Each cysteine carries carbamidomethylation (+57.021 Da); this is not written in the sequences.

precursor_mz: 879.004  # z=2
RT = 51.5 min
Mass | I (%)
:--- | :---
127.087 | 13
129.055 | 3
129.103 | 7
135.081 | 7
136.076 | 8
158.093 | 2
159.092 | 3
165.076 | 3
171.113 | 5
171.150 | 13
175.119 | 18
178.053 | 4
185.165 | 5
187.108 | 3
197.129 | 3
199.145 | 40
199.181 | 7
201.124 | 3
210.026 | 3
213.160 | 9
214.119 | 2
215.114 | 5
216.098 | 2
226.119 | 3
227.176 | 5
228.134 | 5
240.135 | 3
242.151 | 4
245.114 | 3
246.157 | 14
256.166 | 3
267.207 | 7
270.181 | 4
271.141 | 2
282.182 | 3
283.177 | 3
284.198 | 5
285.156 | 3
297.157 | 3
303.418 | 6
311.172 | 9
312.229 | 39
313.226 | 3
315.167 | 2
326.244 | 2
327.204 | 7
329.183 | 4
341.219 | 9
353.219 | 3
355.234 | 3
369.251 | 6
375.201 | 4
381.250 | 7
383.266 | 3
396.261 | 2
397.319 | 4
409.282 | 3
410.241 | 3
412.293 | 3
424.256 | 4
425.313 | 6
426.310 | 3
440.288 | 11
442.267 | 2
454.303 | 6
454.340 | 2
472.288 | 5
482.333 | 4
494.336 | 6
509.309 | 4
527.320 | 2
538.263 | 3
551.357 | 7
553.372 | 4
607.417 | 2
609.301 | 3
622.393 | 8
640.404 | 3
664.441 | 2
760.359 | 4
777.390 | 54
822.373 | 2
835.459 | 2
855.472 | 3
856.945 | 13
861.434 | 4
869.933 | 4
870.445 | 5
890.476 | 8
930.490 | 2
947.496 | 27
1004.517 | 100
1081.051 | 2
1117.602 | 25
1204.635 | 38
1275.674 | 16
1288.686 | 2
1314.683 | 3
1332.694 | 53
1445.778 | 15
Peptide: VVIIGASIGGLPAAYEAR (almost certain, 99%)
Mods: none; Molecular formula: C80H133N21O23; Intensity explained: 72%; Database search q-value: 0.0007; From protein: Sulfide-quinone reductase (sqr, A0A0S4KMM1); Location: 4-21; Organism: Candidatus Nitrospira; Order not shown by the fragments: P12-A13
Peak annotations: {"175.119": "y1+", "246.157": "y2+", "375.201": "y3+", "538.263": "y4+", "609.301": "y5+", "777.390": "y7+", "890.476": "y8+", "947.496": "y9+", "1004.517": "y10+", "1117.602": "y11+", "1204.635": "y12+", "1275.674": "y13+", "1332.694": "y14+", "1445.778": "y15+", "199.145": "b2+", "312.229": "b3+", "425.313": "b4+", "482.333": "b5+", "553.372": "b6+", "640.404": "b7+", "158.093": "y1-NH3+", "760.359": "y7-NH3+", "1314.683": "y14-H2O+", "622.393": "b7-H2O+", "171.150": "a2+", "397.319": "a4+", "454.340": "a5+", "171.113": "internal IG", "185.165": "internal VI-CO", "199.181": "internal II-CO", "201.124": "internal SI", "213.160": "internal VI", "216.098": "internal GAS", "227.176": "internal II", "228.134": "internal IGG", "240.135": "internal PAA", "242.151": "internal IGA", "282.182": "internal LPA", "284.198": "internal IIG", "315.167": "internal SIGG", "326.244": "internal VII", "329.183": "internal IGAS", "341.219": "internal IGGL", "353.219": "internal LPAA", "355.234": "internal IIGA", "383.266": "internal VIIG", "136.076": "immonium Y"}

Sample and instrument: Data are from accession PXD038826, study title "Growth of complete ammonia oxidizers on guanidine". The sample comes from Candidatus Nitrospira inopinata. Proteins were cut into peptides with trypsin. Fragmentation by HCD; spectra measured on Q Exactive HF.